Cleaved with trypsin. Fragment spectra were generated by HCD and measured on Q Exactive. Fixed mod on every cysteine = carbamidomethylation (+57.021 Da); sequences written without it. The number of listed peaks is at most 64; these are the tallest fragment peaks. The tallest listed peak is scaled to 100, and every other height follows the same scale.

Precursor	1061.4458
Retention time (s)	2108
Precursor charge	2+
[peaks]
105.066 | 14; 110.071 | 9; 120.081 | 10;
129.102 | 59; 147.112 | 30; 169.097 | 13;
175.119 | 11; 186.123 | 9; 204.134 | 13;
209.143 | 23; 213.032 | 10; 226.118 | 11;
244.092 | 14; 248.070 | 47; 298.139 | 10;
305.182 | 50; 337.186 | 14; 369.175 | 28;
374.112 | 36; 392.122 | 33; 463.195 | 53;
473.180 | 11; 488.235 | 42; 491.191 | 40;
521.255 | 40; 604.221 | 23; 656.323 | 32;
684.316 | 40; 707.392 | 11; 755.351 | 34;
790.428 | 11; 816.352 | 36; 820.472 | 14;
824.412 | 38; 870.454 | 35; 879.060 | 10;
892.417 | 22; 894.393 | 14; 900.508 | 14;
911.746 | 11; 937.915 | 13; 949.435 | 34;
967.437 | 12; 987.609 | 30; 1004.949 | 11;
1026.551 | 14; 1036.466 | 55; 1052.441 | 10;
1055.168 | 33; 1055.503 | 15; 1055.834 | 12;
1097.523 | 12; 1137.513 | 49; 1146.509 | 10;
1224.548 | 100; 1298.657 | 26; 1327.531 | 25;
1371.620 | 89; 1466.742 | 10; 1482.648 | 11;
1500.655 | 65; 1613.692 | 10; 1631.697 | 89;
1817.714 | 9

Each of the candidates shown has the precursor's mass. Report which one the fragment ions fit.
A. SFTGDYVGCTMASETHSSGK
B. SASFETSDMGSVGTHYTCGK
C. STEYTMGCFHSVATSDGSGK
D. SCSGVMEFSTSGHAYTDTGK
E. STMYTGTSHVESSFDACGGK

Answer: D

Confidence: confident
Annotation:
mz,ion
110.071,immonium H
120.081,immonium F
129.102,y1-H2O
147.112,y1
186.123,y2-H2O
204.134,y2
248.070,b2
305.182,y3
374.112,b4-H2O
392.122,b4
463.195,a5
473.180,b5-H2O
491.191,b5
521.255,y5
604.221,b6-H2O
684.316,y6
755.351,y7
816.352,y15++
892.417,y8
894.393,y17++
937.915,y18++
949.435,y9
1036.466,y10
1052.441,precursor-H2O++
1137.513,y11
1224.548,y12
1371.620,y13
1482.648,y14-H2O
1500.655,y14
1613.692,y15-H2O
1631.697,y15
1817.714,b17